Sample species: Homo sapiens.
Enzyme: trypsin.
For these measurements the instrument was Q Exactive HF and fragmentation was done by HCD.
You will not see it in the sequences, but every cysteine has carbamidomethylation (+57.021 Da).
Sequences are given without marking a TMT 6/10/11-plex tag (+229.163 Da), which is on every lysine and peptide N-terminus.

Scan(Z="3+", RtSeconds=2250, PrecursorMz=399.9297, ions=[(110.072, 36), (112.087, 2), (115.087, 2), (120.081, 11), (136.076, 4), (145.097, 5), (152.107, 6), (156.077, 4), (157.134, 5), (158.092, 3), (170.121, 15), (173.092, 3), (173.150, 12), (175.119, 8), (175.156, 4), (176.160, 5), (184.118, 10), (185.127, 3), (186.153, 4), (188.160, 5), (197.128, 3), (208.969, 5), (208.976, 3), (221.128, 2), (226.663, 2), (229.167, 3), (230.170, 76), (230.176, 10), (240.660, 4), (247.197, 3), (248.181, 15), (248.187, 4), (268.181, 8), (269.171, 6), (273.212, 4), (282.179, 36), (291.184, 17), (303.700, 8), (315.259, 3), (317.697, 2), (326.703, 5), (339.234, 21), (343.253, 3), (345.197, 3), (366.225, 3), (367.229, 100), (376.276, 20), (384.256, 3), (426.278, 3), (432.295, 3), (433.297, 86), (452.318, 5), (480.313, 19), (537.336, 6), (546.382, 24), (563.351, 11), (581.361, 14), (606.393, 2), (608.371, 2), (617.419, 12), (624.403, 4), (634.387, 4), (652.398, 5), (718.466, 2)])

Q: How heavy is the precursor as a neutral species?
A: It comes to 1196.767 Da, via (m/z − 1.00728) × 3.

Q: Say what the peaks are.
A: {"y1 +K": 376.276, "y2 +G": 433.297, "y3 +L": 546.382, "y4 +A": 617.419, "y5 +T": 718.466, "b1 +H": 367.229, "b1++": 184.118, "b2 +L": 480.313, "b2++": 240.660, "b3 +T": 581.361, "b3++": 291.184, "b4 +A": 652.398, "b4++": 326.703, "b3-H2O": 563.351, "b3-H2O++": 282.179, "b4-H2O": 634.387, "b4-H2O++": 317.697, "a1": 339.234, "a2": 452.318, "a4": 624.403, "internal-TA-CO": 145.097, "internal-AL-CO": 157.134, "internal-TA": 173.092, "internal-AL": 185.127, "imm(H)": 110.072, "intact tag": 230.170}

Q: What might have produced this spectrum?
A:
1. HLTALGK	0.99

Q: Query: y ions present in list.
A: y1, y2, y3, y4 and y5.

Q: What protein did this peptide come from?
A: Terminal uridylyltransferase 7 (TUT7, Q5VYS8), residues 422 to 428.

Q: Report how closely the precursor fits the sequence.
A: Theoretical m/z = 399.9288, thus error = +2.2 ppm.